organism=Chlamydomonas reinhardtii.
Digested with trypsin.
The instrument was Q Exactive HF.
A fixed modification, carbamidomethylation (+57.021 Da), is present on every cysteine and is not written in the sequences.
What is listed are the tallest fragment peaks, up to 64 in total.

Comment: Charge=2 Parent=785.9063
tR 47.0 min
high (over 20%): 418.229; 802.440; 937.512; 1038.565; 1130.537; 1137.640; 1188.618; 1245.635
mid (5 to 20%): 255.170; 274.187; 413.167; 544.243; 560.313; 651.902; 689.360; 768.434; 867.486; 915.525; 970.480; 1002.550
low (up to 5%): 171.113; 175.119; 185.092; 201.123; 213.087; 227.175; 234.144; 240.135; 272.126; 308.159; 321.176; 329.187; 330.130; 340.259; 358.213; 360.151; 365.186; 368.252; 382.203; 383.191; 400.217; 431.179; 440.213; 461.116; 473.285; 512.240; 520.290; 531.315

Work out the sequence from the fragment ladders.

Converting the precursor at m/z 785.9063 (2+) to neutral mass gives 1569.798 Da.

y ladder, starting at 19.018 for water plus a proton, read from the C-terminus:
y1 175.119: +156.101 = R
y(n) 473.285: +298.166 = a gap that this step does not resolve
y(n) 560.313: +87.028 = S
y(n) 689.360: +129.047 = E
y(n) 802.440: +113.080 = L/I
y(n) 915.525: +113.085 = L/I
y(n) 1002.550: +87.025 = S
y(n) 1188.618: +186.068 = tentatively W, or A + D, or E + G, order unknown
y(n) 1245.635: +57.017 = G
MH+ minus the last y ion: 325.17 = a gap that this step does not resolve

Beginning at a proton (1.007), read the b ions from the N-terminus:
b2 213.087: +212.080 = tentatively D + P, order unknown
b4 383.191: +170.104 = tentatively A + V, or G + L/I, order unknown
b5 440.213: +57.022 = G

From b 213.087, y 1245.635 and the neutral mass: 113.09 = L/I
From b 440.213, y 1002.550 and the neutral mass: 129.05 = E

That gives <212.080>LGGESLLES<298.166>R; these steps do not settle the rest. L stands for leucine or isoleucine, which have the same mass.

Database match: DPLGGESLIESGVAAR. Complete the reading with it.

Gap 212.080 -> DP (212.080)
Gap 298.166 -> GVAA (298.164)
The peptide's calculated mass is 1569.800 Da.

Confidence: 99%
Fragment matches:
mz,ion
175.119,y1+
473.285,y5+
560.313,y6+
689.360,y7+
802.440,y8+
915.525,y9+
1002.550,y10+
1188.618,y12+
1245.635,y13+
213.087,b2+
383.191,b4+
440.213,b5+
308.159,b3-H2O+
365.186,b4-H2O+
185.092,a2+
171.113,int(LG)
201.123,int(SL)
227.175,int(LI)